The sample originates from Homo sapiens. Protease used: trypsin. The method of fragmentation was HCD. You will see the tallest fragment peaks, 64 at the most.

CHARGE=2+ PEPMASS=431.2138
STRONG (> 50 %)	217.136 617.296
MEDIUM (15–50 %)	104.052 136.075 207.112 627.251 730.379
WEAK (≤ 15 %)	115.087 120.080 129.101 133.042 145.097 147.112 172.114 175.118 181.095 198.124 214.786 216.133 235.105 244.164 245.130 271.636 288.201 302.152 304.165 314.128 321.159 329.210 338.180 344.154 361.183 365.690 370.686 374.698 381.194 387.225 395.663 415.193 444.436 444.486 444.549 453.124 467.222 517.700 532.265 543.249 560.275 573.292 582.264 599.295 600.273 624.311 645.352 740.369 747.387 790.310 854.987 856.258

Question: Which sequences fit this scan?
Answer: MLGQAGER
ID confidence: 99%
Competing matches: none

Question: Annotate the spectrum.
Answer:
ion	m/z
y6	617.296
a2	217.136
y7	730.379
imm M	104.052
b2	245.130
y1	175.118
y5	560.275
y3	361.183
y6-NH3	600.273
b3	302.152
y4-NH3	415.193
y5-NH3	543.249
y3-NH3	344.154
y5-H2O^2	271.636
y7^2	365.690

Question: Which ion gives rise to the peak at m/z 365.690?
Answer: For m/z 365.690, the assignment is y7^2: the last 7 residues (LGQAGER), charge 2+.

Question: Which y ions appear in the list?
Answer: y1, y3, y5, y6 and y7.

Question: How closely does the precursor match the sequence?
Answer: Against the calculated m/z of 431.2160, the error is -5.1 ppm.